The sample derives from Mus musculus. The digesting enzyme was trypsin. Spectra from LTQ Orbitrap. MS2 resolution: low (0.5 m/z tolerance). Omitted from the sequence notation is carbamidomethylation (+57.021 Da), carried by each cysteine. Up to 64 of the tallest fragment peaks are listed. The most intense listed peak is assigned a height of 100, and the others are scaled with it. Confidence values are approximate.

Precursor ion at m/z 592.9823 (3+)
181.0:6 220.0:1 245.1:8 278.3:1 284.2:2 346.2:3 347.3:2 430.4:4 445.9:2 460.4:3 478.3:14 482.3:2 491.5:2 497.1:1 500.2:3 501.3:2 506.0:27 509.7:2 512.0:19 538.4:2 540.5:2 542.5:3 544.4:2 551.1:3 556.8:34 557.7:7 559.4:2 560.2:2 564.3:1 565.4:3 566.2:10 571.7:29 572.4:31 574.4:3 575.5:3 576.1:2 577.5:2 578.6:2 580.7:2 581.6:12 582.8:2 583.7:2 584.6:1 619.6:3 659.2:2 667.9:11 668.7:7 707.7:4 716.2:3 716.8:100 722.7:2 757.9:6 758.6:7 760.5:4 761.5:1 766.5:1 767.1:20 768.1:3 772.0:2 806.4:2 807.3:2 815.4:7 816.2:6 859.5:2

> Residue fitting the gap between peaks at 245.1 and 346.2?
Between the peaks lies a gap of 101.1, matching threonine (T), for which the residue mass is 101.0.

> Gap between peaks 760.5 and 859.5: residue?
Observed 99.0, residue mass 99.1, matched to valine (V).

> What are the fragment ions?
716.8 (y13²⁺), 767.1 (y14²⁺), 512.0 (y14³⁺), 478.3 (y13³⁺), 667.9 (y12²⁺), 245.1 (b2), 760.5 (y7), 430.4 (y8²⁺), 619.6 (y11²⁺), 346.2 (b3), 576.1 (y10²⁺), 859.5 (y8), 761.5 (y7 iso1)

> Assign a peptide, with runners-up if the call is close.
M[Oxidation]PTPPSYKVGDKIATR 99%

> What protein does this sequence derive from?
Transketolase (Tkt, P40142), residues 303 to 318.

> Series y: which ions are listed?
y7, y8, y10, y11, y12, y13 and y14.

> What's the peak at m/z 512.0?
Ion: y14³⁺. m/z: 512.0. Corresponds to the last 14 residues (TPPSYKVGDKIATR), charge 3+.

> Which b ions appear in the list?
b2 and b3.